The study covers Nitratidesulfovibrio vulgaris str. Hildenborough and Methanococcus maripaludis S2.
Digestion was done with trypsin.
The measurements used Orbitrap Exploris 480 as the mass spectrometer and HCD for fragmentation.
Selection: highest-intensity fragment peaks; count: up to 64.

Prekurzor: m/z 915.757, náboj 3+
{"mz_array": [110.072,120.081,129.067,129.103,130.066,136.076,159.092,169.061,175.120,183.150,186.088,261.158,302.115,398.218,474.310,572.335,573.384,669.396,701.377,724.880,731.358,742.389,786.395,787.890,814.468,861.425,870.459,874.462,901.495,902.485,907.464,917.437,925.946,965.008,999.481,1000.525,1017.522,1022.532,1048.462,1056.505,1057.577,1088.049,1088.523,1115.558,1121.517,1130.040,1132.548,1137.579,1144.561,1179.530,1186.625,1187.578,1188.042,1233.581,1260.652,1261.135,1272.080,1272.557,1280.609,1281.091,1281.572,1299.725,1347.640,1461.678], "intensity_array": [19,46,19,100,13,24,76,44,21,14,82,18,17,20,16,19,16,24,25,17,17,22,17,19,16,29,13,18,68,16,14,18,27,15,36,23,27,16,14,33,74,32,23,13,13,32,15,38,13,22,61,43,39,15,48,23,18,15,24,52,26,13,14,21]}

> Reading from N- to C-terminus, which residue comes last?
Lysine, written K.

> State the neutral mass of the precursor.
2744.249 Da, where the mass equals 3 times (m/z − 1.00728).

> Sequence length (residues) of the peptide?
Length: 23 residues.

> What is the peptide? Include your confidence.
GQWDFNFEFLNNTDFQSKEHGGK
Chance of being right: 99%

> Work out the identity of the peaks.
110.07 → Imm-H
120.08 → Imm-F
129.10 → y1-H2O
159.09 → Imm-W
169.06 → b2-NH3
186.09 → b2
261.16 → y3
398.22 → y4
742.39 → y7
787.89 → y14++
861.43 → y15++
870.46 → y8
917.44 → y16-NH3++
925.95 → y16++
999.48 → y17++
1017.52 → y9
1056.51 → y18++
1121.52 → y19-NH3++
1130.04 → y19++
1132.55 → y10
1272.08 → y21-NH3++
1347.64 → y12
1461.68 → y13
Probable second peptide in the scan: KVFVVMDKSGIDEIEGVSIEHLFR, 3+, precursor 916.49. Ions: y1 175.12, b4 474.31, y4 572.34, b5 573.38, y5 701.38, y6 814.47, y7 901.50, y10 1186.63, y11 1299.73